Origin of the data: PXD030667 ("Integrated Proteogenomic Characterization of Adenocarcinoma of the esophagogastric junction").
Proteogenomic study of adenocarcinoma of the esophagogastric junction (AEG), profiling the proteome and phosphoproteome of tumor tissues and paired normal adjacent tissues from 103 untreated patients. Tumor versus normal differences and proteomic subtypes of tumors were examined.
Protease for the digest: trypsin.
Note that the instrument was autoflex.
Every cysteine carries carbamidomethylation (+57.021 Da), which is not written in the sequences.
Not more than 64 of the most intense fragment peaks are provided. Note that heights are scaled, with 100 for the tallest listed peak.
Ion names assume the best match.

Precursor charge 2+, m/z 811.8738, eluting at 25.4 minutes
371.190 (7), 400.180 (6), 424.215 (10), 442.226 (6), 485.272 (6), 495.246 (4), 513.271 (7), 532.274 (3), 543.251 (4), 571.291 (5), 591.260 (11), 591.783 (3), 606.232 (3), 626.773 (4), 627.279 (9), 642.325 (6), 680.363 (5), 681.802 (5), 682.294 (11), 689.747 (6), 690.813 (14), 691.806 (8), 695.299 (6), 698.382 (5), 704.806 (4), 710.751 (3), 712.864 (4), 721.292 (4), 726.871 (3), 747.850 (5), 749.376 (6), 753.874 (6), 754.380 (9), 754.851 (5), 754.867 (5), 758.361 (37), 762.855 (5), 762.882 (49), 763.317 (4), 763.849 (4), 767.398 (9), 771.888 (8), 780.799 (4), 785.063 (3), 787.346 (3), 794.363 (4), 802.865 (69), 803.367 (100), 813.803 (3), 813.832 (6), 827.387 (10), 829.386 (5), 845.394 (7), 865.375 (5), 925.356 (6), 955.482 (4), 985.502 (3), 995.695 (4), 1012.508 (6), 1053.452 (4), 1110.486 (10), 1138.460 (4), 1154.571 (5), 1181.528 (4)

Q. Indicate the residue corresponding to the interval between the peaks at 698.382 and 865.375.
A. Taking the difference yields 166.993, in agreement with serine (S) with phosphorylation, residue mass 166.998.

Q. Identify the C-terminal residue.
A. R, that is, arginine.

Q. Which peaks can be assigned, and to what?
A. y4 = 532.27, y6 = 758.36, y7 = 925.36, y8 = 1053.45, y9 = 1110.49, y10 = 1181.53, y10++ = 591.26, y11++ = 626.77, y12++ = 690.81, b3 = 371.19, b4 = 442.23, b5 = 513.27, b7 = 698.38, b8 = 865.38, y7-H3PO4 = 827.39, y8-H3PO4 = 955.48, y9-H3PO4 = 1012.51, y11-H3PO4 = 1154.57, y12-H2O++ = 681.80, y12-NH3++ = 682.29, b4-H2O = 424.22, b5-H2O = 495.25, b7-H2O = 680.36, b8-H3PO4 = 767.40, precursor-H3PO4++ = 762.88, precursor-H2O++ = 802.87, precursor-NH3++ = 803.37

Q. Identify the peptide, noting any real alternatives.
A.
1) ELQAAGKS[Phospho]PEDLER: secure

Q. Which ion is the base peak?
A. Ion: precursor-NH3++. m/z: 803.367. Corresponds to the whole peptide after loss of ammonia.

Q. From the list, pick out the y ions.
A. y4, y6, y7, y8, y9, y10, y11 and y12.

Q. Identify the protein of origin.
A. Glucose-6-phosphate isomerase (GPI, P06744), residues 448 to 461.

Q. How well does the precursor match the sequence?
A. The calculated value is m/z 811.8747, and the resulting error is -1.1 ppm.